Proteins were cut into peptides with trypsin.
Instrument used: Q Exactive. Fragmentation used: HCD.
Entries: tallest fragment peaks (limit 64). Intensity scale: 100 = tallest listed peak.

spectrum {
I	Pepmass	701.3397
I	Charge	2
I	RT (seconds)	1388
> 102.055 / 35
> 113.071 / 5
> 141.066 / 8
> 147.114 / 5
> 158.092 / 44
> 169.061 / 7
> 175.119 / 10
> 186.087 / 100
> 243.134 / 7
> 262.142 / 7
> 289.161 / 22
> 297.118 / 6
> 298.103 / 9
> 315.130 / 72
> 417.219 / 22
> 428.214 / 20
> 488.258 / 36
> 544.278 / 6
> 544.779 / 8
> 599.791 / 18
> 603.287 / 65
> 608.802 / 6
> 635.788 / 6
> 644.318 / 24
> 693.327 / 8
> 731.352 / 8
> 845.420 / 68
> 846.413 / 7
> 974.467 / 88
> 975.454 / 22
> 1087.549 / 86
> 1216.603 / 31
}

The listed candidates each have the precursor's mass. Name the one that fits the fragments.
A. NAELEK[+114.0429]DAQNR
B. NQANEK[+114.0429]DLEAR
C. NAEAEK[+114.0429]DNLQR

Candidate A.

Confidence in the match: 99%
Assignments: {"b2": 186.087, "y7": 974.467, "y8": 1087.549, "b3": 315.130, "y6": 845.420, "y5": 603.287, "a2": 158.092, "y4": 488.258, "immonium E": 102.055, "y9": 1216.603, "y10(2+)": 644.318, "y3": 417.219, "y2": 289.161, "b4": 428.214, "y9-H2O(2+)": 599.791, "y1": 175.119, "b3-NH3": 298.103, "y8(2+) isotope": 544.779, "EL internal": 243.134, "b2-NH3": 169.061, "y9(2+)": 608.802, "y8(2+)": 544.278, "b3-H2O": 297.118}